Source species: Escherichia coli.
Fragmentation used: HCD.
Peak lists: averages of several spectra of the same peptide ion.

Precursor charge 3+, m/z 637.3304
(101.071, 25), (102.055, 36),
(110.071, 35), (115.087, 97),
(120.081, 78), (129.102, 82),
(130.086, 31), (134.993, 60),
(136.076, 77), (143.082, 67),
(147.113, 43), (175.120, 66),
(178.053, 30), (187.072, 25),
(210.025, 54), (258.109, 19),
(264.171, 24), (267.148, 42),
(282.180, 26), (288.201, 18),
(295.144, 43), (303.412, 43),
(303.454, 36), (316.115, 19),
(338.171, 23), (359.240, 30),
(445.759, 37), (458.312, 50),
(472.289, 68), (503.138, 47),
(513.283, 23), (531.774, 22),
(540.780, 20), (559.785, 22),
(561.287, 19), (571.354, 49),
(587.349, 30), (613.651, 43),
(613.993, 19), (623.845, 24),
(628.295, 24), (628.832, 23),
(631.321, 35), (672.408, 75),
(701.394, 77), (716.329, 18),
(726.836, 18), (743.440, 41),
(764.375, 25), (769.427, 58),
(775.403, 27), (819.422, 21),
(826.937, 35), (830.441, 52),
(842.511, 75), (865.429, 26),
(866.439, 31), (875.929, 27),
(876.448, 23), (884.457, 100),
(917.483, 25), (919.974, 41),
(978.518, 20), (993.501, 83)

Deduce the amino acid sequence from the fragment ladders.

The precursor at m/z 637.3304 with charge 3+ has a neutral mass of 1908.969 Da.

In the y series, reading runs from the C-terminus and begins at water plus a proton (19.018):
y1 175.120: +156.102 = R
y2 288.201: +113.081 = L/I
y3 359.240: +71.039 = A
y4 458.312: +99.072 = V
y5 587.349: +129.037 = E
y6 701.394: +114.045 = N
y7 830.441: +129.047 = E
y8 993.501: +163.060 = Y
Delta (MH+ - last y): 916.48 = a gap of unknown composition

b ladder, starting at 1.007 for a proton, read from the N-terminus:
b2 143.082: +142.075 = a mass that would fit A + A
b3 258.109: +115.027 = D
b? 917.483: +659.374 = a gap of unknown composition

The steps fix <142.075>D<659.374>YENEVALR, where a mass stands for residues that they leave open. L is written for L/I.

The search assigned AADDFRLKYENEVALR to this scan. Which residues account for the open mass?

The gap of 142.075 is AA, calculated 142.074.
The gap of 659.374 is DFRLK, calculated 659.375.
Calculated mass 1908.969 Da; observed 1908.969 Da.

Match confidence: 0.99
Ion assignments:
mz,ion
102.06,immonium E
115.09,a(2)
120.08,immonium F
136.08,immonium Y
143.08,b(2)
175.12,y(1)
187.07,internal-AD
258.11,b(3)
288.20,y(2)
359.24,y(3)
458.31,y(4)
531.77,b(9)-H2O²⁺
540.78,b(9)²⁺
587.35,y(5)
613.65,y(15)³⁺
613.99,y(15)³⁺ iso1
631.32,precursor-H2O³⁺
701.39,y(6)
726.84,b(12)²⁺
769.43,y(12)²⁺
826.94,y(13)²⁺
830.44,y(7)
884.46,y(14)²⁺
917.48,b(8)
919.97,y(15)²⁺
993.50,y(8)